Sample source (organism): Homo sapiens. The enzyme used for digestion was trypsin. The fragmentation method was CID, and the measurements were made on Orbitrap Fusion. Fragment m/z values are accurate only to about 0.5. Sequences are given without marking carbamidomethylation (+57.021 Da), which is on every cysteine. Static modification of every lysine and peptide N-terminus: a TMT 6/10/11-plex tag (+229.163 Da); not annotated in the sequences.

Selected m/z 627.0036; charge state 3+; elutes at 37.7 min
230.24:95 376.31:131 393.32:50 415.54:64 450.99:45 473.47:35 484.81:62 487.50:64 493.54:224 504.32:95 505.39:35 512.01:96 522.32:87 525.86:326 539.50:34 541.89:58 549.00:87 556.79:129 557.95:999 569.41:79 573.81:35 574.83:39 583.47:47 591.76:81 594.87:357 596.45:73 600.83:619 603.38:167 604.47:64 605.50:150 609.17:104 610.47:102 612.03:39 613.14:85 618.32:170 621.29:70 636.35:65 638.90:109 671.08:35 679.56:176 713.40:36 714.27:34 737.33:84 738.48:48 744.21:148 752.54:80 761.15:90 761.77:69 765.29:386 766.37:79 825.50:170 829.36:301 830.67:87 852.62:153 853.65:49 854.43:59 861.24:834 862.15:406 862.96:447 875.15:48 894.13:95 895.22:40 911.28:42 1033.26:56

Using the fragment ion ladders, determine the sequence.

A neutral mass of 1877.989 Da follows from the precursor at m/z 627.0036 with charge 3+.

Reading the y ions from the C-terminus, with water plus a proton (19.018) as the start:
y1 376.31: +357.29 = K(+229.16)
y2 504.32: +128.01 = Q
y3 603.38: +99.06 = V
y5 829.36: +225.98 = perhaps E + P, or L/I + L/I (order unknown)
From the last y ion to the intact peptide (MH+): 1049.64 = a gap of unknown composition

Series: b; read from: N-terminus; start: a proton (1.007):
b1 393.32: +392.31 = Y with the terminal +229.16
b2 522.32: +129.00 = E
b3 636.35: +114.03 = N
b4 765.29: +128.94 = E

Between the cleavages of b 765.29 and y 829.36, by the precursor mass: 285.35 = perhaps E + R, or V + W (order unknown)

Combined: YENE[285.35][225.98]VQK. These steps give only the mass of each gap.

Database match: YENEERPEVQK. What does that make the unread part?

285.35 = ER (calculated 285.144)
225.98 = PE (calculated 226.095)
The whole peptide comes to 1877.989 Da, against 1877.989 measured.

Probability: 99%
Assignments: y1 376.31, b1 393.32, y6++ 493.54, y2 504.32, y2 M+1 505.39, b2 522.32, b6++ 525.86, y7-H2O++ 549.00, y7++ 557.95, y3 603.38, y3 M+1 604.47, b3-H2O 618.32, b3 636.35, b8++ 638.90, y9++ or b9-H2O++ 679.56, a4 737.33, y10++ 744.21, b10++ 752.54, b4 765.29, b4 M+1 766.37, y5 829.36